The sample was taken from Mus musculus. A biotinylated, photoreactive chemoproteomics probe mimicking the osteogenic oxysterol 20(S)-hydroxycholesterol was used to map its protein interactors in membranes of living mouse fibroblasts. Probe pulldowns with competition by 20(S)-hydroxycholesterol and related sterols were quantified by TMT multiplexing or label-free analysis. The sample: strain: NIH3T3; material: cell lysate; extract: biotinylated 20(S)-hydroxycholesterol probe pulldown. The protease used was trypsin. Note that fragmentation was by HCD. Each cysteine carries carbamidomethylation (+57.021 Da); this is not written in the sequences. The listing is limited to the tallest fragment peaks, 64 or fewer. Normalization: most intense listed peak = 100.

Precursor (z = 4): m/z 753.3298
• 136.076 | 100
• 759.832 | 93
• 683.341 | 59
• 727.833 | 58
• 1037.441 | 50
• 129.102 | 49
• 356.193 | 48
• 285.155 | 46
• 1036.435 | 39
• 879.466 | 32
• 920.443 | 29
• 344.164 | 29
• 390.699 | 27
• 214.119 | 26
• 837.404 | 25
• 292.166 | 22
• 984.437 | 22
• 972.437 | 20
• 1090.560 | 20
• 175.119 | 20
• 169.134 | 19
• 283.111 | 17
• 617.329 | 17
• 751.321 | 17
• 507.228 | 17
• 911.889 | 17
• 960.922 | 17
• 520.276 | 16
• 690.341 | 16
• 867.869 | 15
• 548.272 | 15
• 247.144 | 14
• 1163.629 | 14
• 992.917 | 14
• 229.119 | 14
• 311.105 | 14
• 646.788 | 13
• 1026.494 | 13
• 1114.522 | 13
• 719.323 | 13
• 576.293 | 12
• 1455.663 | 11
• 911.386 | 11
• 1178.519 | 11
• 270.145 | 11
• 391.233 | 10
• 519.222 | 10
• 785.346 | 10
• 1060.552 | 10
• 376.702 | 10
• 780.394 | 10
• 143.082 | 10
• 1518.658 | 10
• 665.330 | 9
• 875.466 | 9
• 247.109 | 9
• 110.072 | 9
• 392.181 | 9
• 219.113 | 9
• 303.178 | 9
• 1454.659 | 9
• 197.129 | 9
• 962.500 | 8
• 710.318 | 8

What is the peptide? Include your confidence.
#1 YKVEYPVM(ox)YSTDPENGHM(ox)FNCIQR (confidence 0.90)

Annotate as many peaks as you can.
imm Y	136.076
y12 2+	759.832
b5	683.341
y12-CH4SO 2+	727.833
b7	879.466
y7-CH4SO	920.443
internal PVM(ox)	344.164
b6 2+	390.699
y6	837.404
b2	292.166
y7	984.437
y1	175.119
internal PV-CO	169.134
internal M(ox)Y-CO	283.111
y12-NH3 2+	751.321
internal YPVM(ox)	507.228
y15 2+ 13C	911.889
y16-CH4SO 2+	960.922
b4	520.276
y5	690.341
y14 2+	867.869
y16 2+	992.917
internal VE	229.119
internal M(ox)Y	311.105
y10 2+	646.788
b8	1026.494
y9-CH4SO	1114.522
y4	576.293
y12-CH4SO 13C	1455.663
y15 2+	911.386
y9	1178.519
b3	391.233
b6	780.394
y12	1518.658
b5-H2O	665.330
imm H	110.072
internal VEY	392.181
y2	303.178
y12-CH4SO	1454.659
internal PV	197.129
b8-CH4SO	962.500

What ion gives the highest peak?
The peak at m/z 136.076 is assigned to imm Y, which represents the immonium ion of tyrosine.

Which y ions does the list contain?
y1, y2, y4, y5, y6, y7, y9, y10, y12, y14, y15 and y16.